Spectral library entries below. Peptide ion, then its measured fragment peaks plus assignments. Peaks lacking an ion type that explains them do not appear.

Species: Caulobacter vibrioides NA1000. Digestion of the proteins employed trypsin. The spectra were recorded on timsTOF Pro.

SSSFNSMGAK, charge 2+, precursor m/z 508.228
406.21, 147 y4
493.25, 135 y5
607.28, 102 y6
736.35, 60 y7-H2O
754.35, 333 y7
841.38, 1000 y8
910.41, 138 y9-H2O
Posterior probability: 99%